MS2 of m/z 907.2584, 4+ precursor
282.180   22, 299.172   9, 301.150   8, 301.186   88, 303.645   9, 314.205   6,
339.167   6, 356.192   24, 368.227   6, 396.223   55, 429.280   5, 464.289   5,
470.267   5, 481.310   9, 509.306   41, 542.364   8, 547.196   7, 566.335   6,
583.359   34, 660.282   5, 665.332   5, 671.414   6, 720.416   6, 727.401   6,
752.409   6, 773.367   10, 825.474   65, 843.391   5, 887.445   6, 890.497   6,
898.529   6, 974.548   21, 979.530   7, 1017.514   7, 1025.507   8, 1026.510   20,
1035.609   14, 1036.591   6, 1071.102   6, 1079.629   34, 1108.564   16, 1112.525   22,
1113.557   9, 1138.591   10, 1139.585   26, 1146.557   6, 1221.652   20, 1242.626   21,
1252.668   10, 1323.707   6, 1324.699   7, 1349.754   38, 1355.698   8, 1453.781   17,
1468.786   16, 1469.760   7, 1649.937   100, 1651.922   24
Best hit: IISGSEADIKVGNALPLANIPVGTFIHNIELKPGK (90%)
PTMs: none
Formula: C165H273N43O48
Explained intensity: 57%
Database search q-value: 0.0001
Protein match: Large ribosomal subunit protein uL2 (rplB, A0AAX1K108)
Species: Streptococcus mutans
Measured neutral mass: 3625.004 Da
Stretches of unproven order: I1-S3, G4-D8, I9-A14, P16-L17, A18-I20, P21-V22, G23-I26, N28-I29, P33-K35
Fragment annotation: 301.186 = y3; 429.280 = y4; 542.364 = y5; 671.414 = y6; 898.529 = y8; 1035.609 = y9; 727.401 = y13++; 1649.937 = y15; 825.474 = y15++; 974.548 = y18++; 1079.629 = y20++; 314.205 = b3; 773.367 = b8; 1355.698 = b14; 1468.786 = b15; 566.335 = y10-NH3++; 1071.102 = y20-NH3++; 282.180 = ALP internal; 299.172 = NAL internal; 356.192 = GNAL internal; 396.223 = NALP internal; 509.306 = PLANI internal

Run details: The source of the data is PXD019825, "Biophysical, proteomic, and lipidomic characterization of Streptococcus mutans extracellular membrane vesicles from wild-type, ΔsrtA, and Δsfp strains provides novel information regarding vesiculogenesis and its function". Sample source (organism): Streptococcus mutans serotype C. enzyme=trypsin. Spectra from Q Exactive HF.